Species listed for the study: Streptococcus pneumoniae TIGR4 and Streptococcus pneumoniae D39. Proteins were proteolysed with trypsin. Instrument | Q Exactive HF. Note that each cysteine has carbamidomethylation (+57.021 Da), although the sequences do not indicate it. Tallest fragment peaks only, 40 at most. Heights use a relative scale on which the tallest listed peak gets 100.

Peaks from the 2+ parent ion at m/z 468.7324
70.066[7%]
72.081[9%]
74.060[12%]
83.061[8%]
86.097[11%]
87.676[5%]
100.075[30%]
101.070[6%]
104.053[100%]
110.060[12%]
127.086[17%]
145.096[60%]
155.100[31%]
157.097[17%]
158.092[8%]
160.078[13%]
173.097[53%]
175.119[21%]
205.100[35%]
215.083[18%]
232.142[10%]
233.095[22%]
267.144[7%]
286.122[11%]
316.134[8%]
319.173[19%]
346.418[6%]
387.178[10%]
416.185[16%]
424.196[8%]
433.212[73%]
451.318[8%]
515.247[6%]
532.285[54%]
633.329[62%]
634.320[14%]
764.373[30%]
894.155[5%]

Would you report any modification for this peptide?
No, there is none to report.

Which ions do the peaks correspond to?
72.08 immonium V; 74.06 immonium T; 104.05 immonium M; 145.10 a(2); 158.09 y(1)-NH3; 175.12 y(1); 205.10 TM-CO internal; 215.08 TM-H2O internal; 232.14 y(2); 233.10 TM internal; 286.12 b(3)-H2O; 319.17 y(3); 416.19 y(4)-NH3; 433.21 y(4); 515.25 y(5)-NH3; 532.29 y(5); 633.33 y(6); 764.37 y(7)

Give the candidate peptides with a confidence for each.
ATMTVNSGR - 99%

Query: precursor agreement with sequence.
Calculated m/z: 468.7320; error: +0.8 ppm.

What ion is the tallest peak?
m/z 104.053 is assigned as immonium M, that is, the immonium ion of methionine.

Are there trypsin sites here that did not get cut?
No missed sites.